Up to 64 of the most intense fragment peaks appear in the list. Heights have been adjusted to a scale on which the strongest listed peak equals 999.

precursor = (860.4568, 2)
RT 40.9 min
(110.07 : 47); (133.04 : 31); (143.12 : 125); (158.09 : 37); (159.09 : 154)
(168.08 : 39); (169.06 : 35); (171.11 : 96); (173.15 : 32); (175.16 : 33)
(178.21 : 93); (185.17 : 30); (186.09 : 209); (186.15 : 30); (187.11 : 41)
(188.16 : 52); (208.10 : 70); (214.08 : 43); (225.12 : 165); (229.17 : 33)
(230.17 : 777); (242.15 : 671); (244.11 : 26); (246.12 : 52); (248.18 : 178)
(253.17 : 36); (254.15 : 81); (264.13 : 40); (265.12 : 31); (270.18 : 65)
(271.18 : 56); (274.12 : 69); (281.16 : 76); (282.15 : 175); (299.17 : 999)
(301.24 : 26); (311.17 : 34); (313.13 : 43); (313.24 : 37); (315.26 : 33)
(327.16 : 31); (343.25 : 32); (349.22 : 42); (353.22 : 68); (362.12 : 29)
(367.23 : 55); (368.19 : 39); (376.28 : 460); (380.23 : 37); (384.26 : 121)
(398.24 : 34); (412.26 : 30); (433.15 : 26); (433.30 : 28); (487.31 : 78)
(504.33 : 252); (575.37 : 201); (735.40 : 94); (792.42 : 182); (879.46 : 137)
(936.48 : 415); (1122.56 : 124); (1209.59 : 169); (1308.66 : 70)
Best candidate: LQGIVSWGSGC(cam)AQK(tmt)
How sure: 0.99
Molecular formula: C72[13C]4H123N20[15N]O22S | Theoretical neutral mass: 1718.8977 Da | Error: +0.8 ppm | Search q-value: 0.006 | Organism: Bos taurus | Measured neutral mass: 1718.899 Da | Order not shown by the fragments: L1-Q2
Explained peaks: y1 at 376.28, y2 at 504.33, y3 at 575.37, y4 at 735.40, y5 at 792.42, y6 at 879.46, y7 at 936.48, y8 at 1122.56, y9 at 1209.59, y10 at 1308.66, b2 at 242.15, b3 at 299.17, b4 at 412.26, y2-NH3 at 487.31, b2-NH3 at 225.12, b3-H2O at 281.16, b3-NH3 at 282.15, a3 at 271.18, a4 at 384.26, internal GI-CO at 143.12, internal QG-CO at 158.09, internal GI at 171.11, internal QG at 186.09, internal VS at 187.11, internal WG at 244.11, internal SW-CO at 246.12, internal GIV at 270.18, internal SW at 274.12, internal GSGC(cam) at 362.12, internal QGIV at 398.24, immonium C(cam) at 133.04, immonium W at 159.09, intact tag at 230.17

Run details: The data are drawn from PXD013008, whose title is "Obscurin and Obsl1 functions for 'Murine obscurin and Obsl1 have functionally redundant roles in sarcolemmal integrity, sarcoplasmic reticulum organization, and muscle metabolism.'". Species of origin: Mus musculus. Conditions of this sample: run type: fraction series; material: soleus muscle. The peptides come from proteins digested with trypsin. Peptides were fragmented with HCD and the spectra were recorded on LTQ Orbitrap Elite.